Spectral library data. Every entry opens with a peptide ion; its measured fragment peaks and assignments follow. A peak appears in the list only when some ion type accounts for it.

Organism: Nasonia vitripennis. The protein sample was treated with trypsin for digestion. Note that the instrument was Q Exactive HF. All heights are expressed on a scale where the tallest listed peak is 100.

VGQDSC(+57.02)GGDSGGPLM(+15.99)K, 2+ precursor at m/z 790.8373
129.10 56 a2
130.09 15 y1-NH3
147.11 51 y1
186.09 18 int(GQ)
244.09 15 int(QD)
285.16 49 b3
294.15 20 y2
301.11 21 int(GQD)
400.18 63 b4
504.29 14 y4
618.33 57 y6
705.36 53 y7
877.40 62 y9
934.43 100 y10
1030.46 47 y11-CH4SO
1077.40 15 b12
1094.46 55 y11
1117.49 22 y12-CH4SO
1181.50 76 y12
1232.52 22 y13-CH4SO
1296.52 67 y13
Conf.: 0.99

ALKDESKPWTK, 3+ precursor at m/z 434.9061
102.05 8 imm. E
129.10 100 y1-H2O
130.09 13 y1-NH3
147.11 21 y1
157.13 46 a2
185.13 10 b2
230.15 3 y2-H2O
248.16 11 y2
266.15 13 y4 2+
373.71 3 y6 2+
385.18 3 int(PWT)
495.75 9 y8 2+
531.29 35 y4
551.28 7 y9-NH3 2+
557.29 3 b5
559.79 22 y9 2+
616.33 2 y10 2+
990.49 9 y8
Conf.: 0.99

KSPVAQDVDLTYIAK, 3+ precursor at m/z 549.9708
129.10 100 y1-H2O
130.09 14 y1-NH3
136.08 41 imm. Y
147.11 25 y1
200.14 12 y2-H2O
201.12 24 y2-NH3
218.15 13 y2
242.15 8 b5 2+
315.13 7 int(AQD)
331.23 11 y3
412.26 18 b4
483.30 10 b5
494.30 10 y4
511.26 9 int(PVAQD)
595.34 22 y5
708.44 13 y6
726.38 46 b7
823.46 46 y7
940.48 8 b9
1037.56 7 y9
Conf.: 0.99

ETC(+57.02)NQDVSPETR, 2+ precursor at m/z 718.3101
133.04 26 imm. C(cam)
276.17 28 y2
373.12 10 b3-H2O
405.21 7 y3
502.26 72 y4
589.29 100 y5
688.36 40 y6
803.39 57 y7
931.45 32 y8
1028.46 8 y9-NH3
1045.49 28 y9
Conf.: 0.99